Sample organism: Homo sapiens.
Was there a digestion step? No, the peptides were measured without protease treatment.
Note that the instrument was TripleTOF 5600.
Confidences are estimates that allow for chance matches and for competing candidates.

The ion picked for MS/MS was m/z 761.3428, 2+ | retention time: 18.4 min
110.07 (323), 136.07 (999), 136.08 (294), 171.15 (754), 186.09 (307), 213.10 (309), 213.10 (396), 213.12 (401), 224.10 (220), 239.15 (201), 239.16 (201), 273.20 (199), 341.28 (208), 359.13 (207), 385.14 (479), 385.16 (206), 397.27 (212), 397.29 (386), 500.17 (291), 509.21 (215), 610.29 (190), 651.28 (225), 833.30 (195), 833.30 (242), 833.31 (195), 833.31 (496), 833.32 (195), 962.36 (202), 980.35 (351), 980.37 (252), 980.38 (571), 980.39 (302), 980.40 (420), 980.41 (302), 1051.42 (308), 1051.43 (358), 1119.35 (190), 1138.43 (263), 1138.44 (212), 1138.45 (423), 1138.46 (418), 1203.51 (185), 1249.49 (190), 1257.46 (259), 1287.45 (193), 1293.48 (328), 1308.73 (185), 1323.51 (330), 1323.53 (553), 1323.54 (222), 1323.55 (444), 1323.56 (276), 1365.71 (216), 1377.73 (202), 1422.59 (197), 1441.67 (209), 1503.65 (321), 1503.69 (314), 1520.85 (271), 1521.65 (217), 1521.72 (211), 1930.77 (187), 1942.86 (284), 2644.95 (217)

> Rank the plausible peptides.
VVGQSAFADFDGDGH
Match probability: 99%

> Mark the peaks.
- 171.15: a2
- 1323.53: y13
- 385.14: y4
- 213.10: y2
- 110.07: H immonium
- 1051.42: y10
- 500.17: y5
- 980.37: y9
- 1521.65: precursor
- 1138.44: y11
- 962.36: y9-H2O
- 1422.59: y14
- 833.31: y8
- 1249.49: y12-NH3

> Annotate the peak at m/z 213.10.
That's y2 at m/z 213.10, in other words the last 2 residues (GH), charge 1+.

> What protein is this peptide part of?
T-cell immunomodulatory protein (ITFG1, Q8TB96), residues 258 to 272.

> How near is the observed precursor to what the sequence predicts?
Computed m/z 761.3339, giving +11.7 ppm error.

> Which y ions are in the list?
y2, y4, y5, y8, y9, y10, y11, y13 and y14.